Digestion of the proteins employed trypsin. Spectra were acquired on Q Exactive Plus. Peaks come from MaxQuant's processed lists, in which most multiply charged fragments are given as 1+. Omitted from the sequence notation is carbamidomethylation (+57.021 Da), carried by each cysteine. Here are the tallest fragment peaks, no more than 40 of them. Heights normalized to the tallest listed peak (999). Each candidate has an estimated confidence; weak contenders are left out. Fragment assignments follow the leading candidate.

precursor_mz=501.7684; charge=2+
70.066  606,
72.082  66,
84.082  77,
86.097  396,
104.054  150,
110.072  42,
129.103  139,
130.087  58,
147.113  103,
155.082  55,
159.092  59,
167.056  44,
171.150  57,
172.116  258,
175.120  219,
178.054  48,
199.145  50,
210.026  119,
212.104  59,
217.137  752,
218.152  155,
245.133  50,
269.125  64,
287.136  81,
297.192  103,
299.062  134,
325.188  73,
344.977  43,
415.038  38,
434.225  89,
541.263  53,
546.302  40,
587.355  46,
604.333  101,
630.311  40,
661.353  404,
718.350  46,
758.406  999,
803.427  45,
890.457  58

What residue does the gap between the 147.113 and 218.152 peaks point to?
Between the peaks lies a gap of 71.039, matching alanine (A), for which the residue mass is 71.037.

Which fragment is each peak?
70.066 imm. P, 84.082 imm. K-NH3, 86.097 imm. L/I, 104.054 imm. M, 129.103 y1-H2O, 130.087 y1-NH3, 147.113 y1, 155.082 int(PG), 212.104 int(PGG), 217.137 a2, 218.152 y2, 245.133 b2, 325.188 int(IPGG), 434.225 y4, 541.263 int(PGGLSE), 604.333 y6, 661.353 y7, 758.406 y8

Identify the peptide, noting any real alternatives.
MIPGGLSEAK
How sure: confident

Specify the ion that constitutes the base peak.
What appears at m/z 758.406 is y8, namely the last 8 residues (PGGLSEAK), charge 1+.

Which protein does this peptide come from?
Cystatin-A (CSTA, P01040), residues 1 to 10.

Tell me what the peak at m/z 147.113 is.
The signal at m/z 147.113 corresponds to y1, namely the last residue (K), charge 1+.